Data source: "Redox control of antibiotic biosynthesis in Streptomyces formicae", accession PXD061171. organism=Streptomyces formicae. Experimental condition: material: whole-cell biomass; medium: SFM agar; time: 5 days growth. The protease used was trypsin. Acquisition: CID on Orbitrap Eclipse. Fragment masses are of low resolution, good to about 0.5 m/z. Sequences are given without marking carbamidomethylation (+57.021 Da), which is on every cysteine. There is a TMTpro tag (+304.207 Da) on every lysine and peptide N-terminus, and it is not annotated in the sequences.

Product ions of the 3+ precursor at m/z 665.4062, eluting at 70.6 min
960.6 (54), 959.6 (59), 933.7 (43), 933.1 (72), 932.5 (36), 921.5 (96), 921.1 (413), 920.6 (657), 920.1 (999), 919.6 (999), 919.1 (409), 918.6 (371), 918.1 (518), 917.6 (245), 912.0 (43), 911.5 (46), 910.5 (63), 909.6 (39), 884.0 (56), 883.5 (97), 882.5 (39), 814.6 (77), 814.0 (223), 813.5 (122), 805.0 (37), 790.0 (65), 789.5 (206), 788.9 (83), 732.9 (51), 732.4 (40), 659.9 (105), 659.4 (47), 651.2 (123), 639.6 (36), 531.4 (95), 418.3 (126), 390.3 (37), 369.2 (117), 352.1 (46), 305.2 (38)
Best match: ILFGTQAGTKPPR, 0.90
Elemental formula: C79[13C]14H154N20[15N]4O23; Precursor error: -0.1 ppm; Explained intensity: 11%; Taxon: Streptomyces formicae
Peak identities: 369.2: y3 | 959.6: y6 | 732.4: y11^2 | 788.9: y12^2 | 418.3: b1 | 531.4: b2 | 813.5: b10^2 | 910.5: b12^2 | 352.1: y3-17 | 390.3: a1